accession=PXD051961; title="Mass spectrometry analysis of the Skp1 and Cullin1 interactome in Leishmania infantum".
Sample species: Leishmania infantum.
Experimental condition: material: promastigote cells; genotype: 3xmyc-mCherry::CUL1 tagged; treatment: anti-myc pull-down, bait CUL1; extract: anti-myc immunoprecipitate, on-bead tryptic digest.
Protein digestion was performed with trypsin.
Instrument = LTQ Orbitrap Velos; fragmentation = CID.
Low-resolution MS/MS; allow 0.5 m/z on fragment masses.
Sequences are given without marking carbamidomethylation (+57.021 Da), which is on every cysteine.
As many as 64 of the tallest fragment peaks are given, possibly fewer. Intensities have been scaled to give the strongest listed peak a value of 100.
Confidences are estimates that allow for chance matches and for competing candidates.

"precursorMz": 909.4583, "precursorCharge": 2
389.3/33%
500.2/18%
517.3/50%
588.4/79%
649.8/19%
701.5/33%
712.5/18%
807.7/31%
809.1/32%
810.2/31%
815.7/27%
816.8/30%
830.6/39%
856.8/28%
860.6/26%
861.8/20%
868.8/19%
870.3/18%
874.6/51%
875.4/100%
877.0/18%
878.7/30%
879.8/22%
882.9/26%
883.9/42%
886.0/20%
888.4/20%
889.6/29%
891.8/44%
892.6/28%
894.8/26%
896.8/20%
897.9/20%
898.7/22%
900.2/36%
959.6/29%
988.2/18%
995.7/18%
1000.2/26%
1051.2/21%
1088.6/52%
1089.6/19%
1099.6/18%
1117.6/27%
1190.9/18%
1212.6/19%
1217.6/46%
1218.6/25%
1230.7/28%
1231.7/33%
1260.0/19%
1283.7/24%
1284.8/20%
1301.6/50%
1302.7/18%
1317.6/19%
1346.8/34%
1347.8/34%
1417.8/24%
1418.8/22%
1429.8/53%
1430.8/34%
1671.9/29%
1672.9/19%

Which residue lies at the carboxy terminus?
K = lysine.

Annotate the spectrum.
389.3 y3, 517.3 y4, 588.4 y5, 701.5 y6, 712.5 b7-H2O, 830.6 y7, 900.2 precursor-H2O²⁺, 959.6 y8, 1088.6 y9, 1089.6 y9 13C, 1099.6 b10-H2O, 1117.6 b10, 1212.6 b11-H2O, 1217.6 y10, 1218.6 y10 13C, 1230.7 b11, 1283.7 b12-H2O, 1284.8 b12-H2O 13C, 1301.6 b12, 1302.7 b12 13C, 1346.8 y11, 1347.8 y11 13C, 1417.8 y12, 1418.8 y12 13C, 1429.8 b13, 1430.8 b13 13C, 1671.9 b15, 1672.9 b15 13C

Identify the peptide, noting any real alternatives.
VSLTAEEEEELAQLEK
Match confidence: 99%